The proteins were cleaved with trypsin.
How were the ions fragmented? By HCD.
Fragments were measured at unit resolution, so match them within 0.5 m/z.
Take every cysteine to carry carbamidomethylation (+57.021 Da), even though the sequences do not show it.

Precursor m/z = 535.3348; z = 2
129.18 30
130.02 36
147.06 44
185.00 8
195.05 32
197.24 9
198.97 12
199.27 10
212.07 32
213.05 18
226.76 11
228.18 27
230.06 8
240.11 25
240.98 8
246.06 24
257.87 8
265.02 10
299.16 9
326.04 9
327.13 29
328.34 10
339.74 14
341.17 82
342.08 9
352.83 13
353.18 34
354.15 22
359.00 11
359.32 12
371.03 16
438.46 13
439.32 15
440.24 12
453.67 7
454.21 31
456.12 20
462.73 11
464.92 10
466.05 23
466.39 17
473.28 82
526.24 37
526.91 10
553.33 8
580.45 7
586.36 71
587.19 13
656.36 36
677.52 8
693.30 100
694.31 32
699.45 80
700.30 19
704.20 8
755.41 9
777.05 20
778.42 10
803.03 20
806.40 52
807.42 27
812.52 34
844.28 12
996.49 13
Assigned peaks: {"130.02": "y1-NH3", "147.06": "y1", "228.18": "y2-H2O", "230.06": "a2", "240.11": "b2-H2O", "246.06": "y2", "341.17": "y3-H2O", "353.18": "b3-H2O", "359.32": "y3", "371.03": "b3", "473.28": "y4", "526.24": "prec-H2O^2+", "580.45": "b5-NH3", "586.36": "y5", "587.19": "y5 isotope", "699.45": "y6", "700.30": "y6 isotope", "806.40": "b7-H2O", "812.52": "y7"}
Proposed sequence: QELLINLVK
Match confidence: secure
Modifications: none
Formula: C49H88N12O14
Theoretical neutral mass: 1068.6543 Da
Share of listed intensity explained: 47%
Backbone bonds with an ion: 7 of 8
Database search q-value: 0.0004
Observed mass: 1068.655 Da